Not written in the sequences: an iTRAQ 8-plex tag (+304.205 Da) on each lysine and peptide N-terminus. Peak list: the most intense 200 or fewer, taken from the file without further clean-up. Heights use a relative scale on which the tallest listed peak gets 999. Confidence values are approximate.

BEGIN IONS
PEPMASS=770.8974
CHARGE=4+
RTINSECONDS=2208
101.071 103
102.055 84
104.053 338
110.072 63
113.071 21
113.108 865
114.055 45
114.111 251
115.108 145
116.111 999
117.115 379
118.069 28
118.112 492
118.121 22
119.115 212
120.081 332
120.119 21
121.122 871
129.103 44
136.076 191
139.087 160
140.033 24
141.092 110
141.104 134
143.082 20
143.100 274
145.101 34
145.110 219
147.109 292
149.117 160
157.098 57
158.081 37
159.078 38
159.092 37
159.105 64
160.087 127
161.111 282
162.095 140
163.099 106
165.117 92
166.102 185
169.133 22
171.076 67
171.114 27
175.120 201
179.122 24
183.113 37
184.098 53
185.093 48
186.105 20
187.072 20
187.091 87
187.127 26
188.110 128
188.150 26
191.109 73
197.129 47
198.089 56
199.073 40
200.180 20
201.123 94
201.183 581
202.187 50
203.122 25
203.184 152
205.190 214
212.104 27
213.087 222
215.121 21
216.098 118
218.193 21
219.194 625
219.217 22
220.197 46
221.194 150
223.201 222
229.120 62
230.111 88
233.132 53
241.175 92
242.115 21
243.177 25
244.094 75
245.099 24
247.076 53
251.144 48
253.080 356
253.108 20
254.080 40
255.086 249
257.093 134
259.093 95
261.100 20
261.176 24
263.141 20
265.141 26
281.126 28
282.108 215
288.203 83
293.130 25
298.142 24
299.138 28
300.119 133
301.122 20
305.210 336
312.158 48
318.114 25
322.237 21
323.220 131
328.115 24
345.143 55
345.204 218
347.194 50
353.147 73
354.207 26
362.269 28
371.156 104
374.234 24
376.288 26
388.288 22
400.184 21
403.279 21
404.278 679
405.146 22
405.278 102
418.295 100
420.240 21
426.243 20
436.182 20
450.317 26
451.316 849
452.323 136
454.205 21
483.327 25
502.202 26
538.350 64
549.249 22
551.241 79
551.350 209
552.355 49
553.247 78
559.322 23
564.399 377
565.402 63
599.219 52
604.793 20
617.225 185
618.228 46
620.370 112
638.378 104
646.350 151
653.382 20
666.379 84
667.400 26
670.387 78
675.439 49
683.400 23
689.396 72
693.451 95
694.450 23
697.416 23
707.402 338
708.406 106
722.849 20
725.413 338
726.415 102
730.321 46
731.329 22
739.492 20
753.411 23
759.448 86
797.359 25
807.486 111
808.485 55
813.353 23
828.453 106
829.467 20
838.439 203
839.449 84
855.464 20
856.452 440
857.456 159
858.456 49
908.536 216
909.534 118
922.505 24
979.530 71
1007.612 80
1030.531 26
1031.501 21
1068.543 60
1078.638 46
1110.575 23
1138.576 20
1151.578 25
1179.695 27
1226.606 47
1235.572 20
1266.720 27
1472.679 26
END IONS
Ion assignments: 451.316 = y1, 564.399 = y2, 693.451 = y3, 807.486 = y4, 908.536 = y5, 1007.612 = y6, 1078.638 = y7, 1179.695 = y8, 1266.720 = y9, 404.278 = b1, 551.350 = b2, 638.378 = b3, 725.413 = b4, 856.452 = b5, 1068.543 = b7, 1226.606 = b9, 1472.679 = b11, 675.439 = y3-H2O, 620.370 = b3-H2O, 707.402 = b4-H2O, 838.439 = b5-H2O, 376.288 = a1, 697.416 = a4, 828.453 = a5, 282.108 = internal-PDS-H2O, 300.119 = internal-PDS, 318.114 = internal-AMD, 345.143 = internal-TNE, 371.156 = internal-PDSA, 405.146 = internal-DSAM, 617.225 = internal-PDSAMD, 101.071 = imm(Q), 102.055 = imm(E), 104.053 = imm(M), 305.210 = whole tag, 113.108 = tag reporter, 114.111 = tag reporter, 115.108 = tag reporter, 116.111 = tag reporter, 117.115 = tag reporter, 118.112 = tag reporter, 118.121 = tag reporter, 119.115 = tag reporter, 120.119 = tag reporter, 121.122 = tag reporter, 301.122 = internal-PDS 13C, 405.278 = b1 13C, 452.323 = y1 13C, 552.355 = b2 13C, 565.402 = y2 13C, 618.228 = internal-PDSAMD 13C, 694.450 = y3 13C, 708.406 = b4-H2O 13C, 726.415 = b4 13C, 808.485 = y4 13C, 839.449 = b5-H2O 13C, 857.456 = b5 13C, 858.456 = b5 13C2, 909.534 = y5 13C
Peptide matches:
1) VFSSMPDSAMDLTQSTAVTNELK | 99%
Modified residues: only the fixed ones | Chemical formula: C118[13C]14H218N32[15N]2O45S2 | Error: -2.0 ppm | Intensity explained: 51% | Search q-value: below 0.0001 | From protein: Neuronal intermediate filament family member 1 (A0A3Q1FXX1) | Protein positions: 68-90 | Precursor neutral mass: 3079.560 Da | Stretches of unproven order: P6-D7, S8-A9, M10-D11, L12-Q14

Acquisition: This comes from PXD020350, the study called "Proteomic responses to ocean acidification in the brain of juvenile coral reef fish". Material from Acanthochromis polyacanthus was analysed. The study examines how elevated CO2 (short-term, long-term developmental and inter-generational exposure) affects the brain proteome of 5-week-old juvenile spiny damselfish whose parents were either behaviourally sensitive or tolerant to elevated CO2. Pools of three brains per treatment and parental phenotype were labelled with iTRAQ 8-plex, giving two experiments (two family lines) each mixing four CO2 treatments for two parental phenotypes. Recorded for this sample: material: whole brain; time: juvenile, 5 weeks old; extract: protein, tryptic peptides, SCX fractionated; mixed channels: control and elevated CO2 (short-term, long-term, inter-generational) for sensitive and tolerant parental phenotypes. The enzyme used for digestion was trypsin. The experiment used Q Exactive HF as its mass spectrometer.